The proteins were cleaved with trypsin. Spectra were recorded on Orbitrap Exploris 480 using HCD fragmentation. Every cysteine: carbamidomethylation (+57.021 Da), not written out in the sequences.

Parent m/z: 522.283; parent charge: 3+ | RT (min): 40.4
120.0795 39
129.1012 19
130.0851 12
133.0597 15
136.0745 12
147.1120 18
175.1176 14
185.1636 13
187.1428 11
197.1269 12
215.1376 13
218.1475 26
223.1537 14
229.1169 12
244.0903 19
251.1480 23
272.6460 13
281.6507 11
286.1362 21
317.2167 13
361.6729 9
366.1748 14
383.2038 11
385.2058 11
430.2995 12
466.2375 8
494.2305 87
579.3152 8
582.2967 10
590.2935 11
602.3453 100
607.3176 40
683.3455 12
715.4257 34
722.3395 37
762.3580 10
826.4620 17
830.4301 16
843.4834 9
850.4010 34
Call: HIDQLDQLGDLVAK (99%)
Modified residues: none
Molecular formula: C68H113N19O23
Theoretical neutral mass: 1563.8257 Da
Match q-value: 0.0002
Stretches of unproven order: H1-I2, G9-D10
Explained peaks: 147.1120 is y1, 218.1475 is y2, 317.2167 is y3, 430.2995 is y4, 602.3453 is y6, 715.4257 is y7, 843.4834 is y8, 251.1480 is b2, 366.1748 is b3, 494.2305 is b4, 607.3176 is b5, 722.3395 is b6, 361.6729 is b6^2+, 850.4010 is b7, 129.1012 is y1-18, 130.0851 is y1-17, 826.4620 is y8-17, 590.2935 is b5-17, 223.1537 is a2, 466.2375 is a4, 579.3152 is a5, 229.1169 is internal ID, 244.0903 is internal DQ, 286.1362 is internal LGD, 385.2058 is internal GDLV